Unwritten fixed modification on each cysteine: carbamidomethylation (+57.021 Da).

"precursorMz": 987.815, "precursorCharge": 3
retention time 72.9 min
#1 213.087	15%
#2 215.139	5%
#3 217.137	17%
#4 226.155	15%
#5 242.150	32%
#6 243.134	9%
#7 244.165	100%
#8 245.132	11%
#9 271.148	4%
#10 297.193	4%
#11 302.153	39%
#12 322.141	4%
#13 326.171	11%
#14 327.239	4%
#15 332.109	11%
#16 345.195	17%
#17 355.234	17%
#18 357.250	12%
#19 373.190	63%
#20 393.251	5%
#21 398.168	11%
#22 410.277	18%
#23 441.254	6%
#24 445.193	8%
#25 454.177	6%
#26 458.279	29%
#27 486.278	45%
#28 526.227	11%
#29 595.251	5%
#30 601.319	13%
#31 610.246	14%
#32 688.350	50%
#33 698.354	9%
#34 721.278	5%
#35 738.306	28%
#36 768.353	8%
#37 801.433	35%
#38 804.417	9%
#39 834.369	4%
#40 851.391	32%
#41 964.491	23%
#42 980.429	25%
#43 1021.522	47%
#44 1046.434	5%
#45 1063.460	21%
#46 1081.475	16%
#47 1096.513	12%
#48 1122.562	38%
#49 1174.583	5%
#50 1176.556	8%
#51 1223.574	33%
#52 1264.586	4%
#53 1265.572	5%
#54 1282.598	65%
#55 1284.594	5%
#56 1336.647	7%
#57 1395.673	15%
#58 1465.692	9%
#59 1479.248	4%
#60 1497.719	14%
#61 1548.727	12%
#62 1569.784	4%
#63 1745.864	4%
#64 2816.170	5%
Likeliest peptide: MLGALPDPNGEQLETLCTGYISDELPK
Confidence: 0.99
Intensity explained: 76%
Species: Schistosoma mansoni
Observed mass: 2960.423 Da
Order not fixed by the main ion series: M1-L2, P6-D7, P8-Q12, D23-E24, P26-K27
Assignments:
PD internal 213.087
TL internal 215.139
a2 217.137
y2-H2O 226.155
QL internal 242.150
LE internal 243.134
y2 244.165
b2 245.132
b3 302.153
TGY internal 322.141
LPD internal 326.171
SDE internal 332.109
a4 345.195
LGAL internal 355.234
y3 357.250
b4 373.190
PNGE internal 398.168
ISDE internal 445.193
a5 458.279
b5 486.278
PNGEQ internal 526.227
y5 601.319
PDPNGE internal 610.246
y6 688.350
b7 698.354
y7 801.433
y8 964.491
y9 1021.522
y10 1122.562
b12 1223.574
y11-H2O 1264.586
y11-NH3 1265.572
y11 1282.598
b13 1336.647
y12 1395.673
b14 1465.692
b15-H2O 1548.727

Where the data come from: This sample is of Schistosoma mansoni origin. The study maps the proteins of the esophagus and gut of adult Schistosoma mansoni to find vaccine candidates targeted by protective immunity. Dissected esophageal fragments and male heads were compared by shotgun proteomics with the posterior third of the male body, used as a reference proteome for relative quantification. The sample: material: esophageal fragment; time: adult, 45 days after mouse infection. The digest was prepared with trypsin.